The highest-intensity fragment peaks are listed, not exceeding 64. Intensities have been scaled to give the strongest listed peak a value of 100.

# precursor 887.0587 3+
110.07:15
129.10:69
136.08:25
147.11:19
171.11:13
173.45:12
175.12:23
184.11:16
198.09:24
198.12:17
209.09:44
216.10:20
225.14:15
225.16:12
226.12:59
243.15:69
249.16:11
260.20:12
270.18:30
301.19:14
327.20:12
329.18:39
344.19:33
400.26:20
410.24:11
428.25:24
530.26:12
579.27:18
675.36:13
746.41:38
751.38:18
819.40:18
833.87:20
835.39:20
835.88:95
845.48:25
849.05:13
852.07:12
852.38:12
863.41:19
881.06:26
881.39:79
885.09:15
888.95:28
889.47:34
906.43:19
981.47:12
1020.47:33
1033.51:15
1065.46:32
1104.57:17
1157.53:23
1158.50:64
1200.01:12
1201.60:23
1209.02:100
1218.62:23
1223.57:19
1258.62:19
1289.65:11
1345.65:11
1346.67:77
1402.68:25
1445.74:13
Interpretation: NKTGEGC(+57.02)FVYQSMHNAC(+57.02)LNLC(+57.02)R
ID confidence: 0.90
Other possibilities: n/a
Mods: carbamidomethylation on C7, carbamidomethylation on C17 and carbamidomethylation on C21
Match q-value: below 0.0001
Neutral mass: 2658.154 Da
Identified fragments: 110.07 is imm. H; 136.08 is imm. Y; 175.12 is y1; 225.14 is b2-H2O; 226.12 is b2-NH3; 243.15 is b2; 344.19 is b3; 530.26 is b5; 579.27 is y9(2+); 675.36 is y5; 833.87 is y13(2+); 835.39 is y6; 849.05 is y21(3+); 881.06 is parent-H2O(3+); 881.39 is parent-NH3(3+); 906.43 is y7; 1020.47 is y8; 1065.46 is y17(2+); 1157.53 is y9; 1158.50 is y19(2+); 1200.01 is y20-H2O(2+); 1209.02 is y20(2+)
Likely also present: GSALVGANC(+57.02)VVGNSVELK (2+, m/z 887.46): 147.11 is y1; 216.10 is b3; 260.20 is y2; 329.18 is b4; 428.25 is b5; 746.41 is y7; 845.48 is y8; 1104.57 is y10; 1218.62 is y11; 1346.67 is y13; 1445.74 is y14

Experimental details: Proteins were digested with trypsin. MS2 spectra: HCD, acquired on Orbitrap Fusion Lumos.